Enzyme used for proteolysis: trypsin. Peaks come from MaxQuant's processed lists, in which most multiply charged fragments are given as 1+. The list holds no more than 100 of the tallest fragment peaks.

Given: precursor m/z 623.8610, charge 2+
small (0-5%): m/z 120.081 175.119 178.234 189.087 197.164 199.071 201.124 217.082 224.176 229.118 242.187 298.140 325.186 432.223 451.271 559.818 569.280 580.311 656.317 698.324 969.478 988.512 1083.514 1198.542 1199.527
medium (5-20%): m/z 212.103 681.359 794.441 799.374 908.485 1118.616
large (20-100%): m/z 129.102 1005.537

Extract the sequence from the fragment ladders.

Converting the precursor at m/z 623.8610 (2+) to neutral mass gives 1245.707 Da.

In the y series, reading runs from the C-terminus and begins at water plus a proton (19.018):
y1 175.119: +156.101 = R
y3 451.271: +276.152 = a gap that fits L/I + Y (order open)
y4 580.311: +129.040 = E
y5 681.359: +101.048 = T
y6 794.441: +113.082 = L/I
y7 908.485: +114.044 = N
y8 1005.537: +97.052 = P
y9 1118.616: +113.079 = L/I
Last y -> MH+ (whole peptide): 128.10 = K

Sequence with mass gaps: KLPNLTE[gap 276.152]R. L is written for L/I.

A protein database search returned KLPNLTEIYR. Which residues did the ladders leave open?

- IY: calculated 276.147, observed 276.152
Total: 1245.708 Da calculated, 1245.707 Da from the precursor.

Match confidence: 0.99
Peak labels: 175.12: y1; 212.10: internal PN; 224.18: b2-H2O; 242.19: b2; 325.19: internal LPN; 451.27: y3; 559.82: y9²⁺; 580.31: y4; 681.36: y5; 794.44: y6; 908.49: y7; 988.51: y8-NH3; 1005.54: y8; 1118.62: y9